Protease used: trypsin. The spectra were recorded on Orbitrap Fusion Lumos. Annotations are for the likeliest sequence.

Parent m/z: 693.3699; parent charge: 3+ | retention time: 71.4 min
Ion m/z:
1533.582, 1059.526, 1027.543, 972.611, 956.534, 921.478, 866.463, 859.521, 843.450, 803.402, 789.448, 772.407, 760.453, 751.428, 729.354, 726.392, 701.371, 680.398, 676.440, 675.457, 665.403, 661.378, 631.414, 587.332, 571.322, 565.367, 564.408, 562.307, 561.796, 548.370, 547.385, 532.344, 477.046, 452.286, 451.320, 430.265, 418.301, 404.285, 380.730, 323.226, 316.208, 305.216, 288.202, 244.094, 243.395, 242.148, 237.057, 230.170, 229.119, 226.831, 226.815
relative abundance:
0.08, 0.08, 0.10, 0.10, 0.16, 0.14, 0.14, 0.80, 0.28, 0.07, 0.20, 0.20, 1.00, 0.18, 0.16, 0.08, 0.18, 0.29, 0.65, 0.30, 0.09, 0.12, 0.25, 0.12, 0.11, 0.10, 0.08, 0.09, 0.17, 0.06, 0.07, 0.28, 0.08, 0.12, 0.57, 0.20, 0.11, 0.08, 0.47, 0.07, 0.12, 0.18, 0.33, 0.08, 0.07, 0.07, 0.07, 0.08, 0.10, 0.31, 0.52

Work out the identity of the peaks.
- intact tag, 305.22
- b1, 452.29
- b2, 565.37
- y6, 587.33
- b3, 680.40
- y7, 701.37
- b4, 751.43
- y8, 772.41
- y9, 843.45
- b5, 866.46
- y10, 956.53

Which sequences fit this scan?
(+304.21)-FLDADGQALAANGGNLAR, almost certain, 99%

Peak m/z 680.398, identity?
Peak m/z 680.398 -> b3: the first 3 residues (FLD), charge 1+.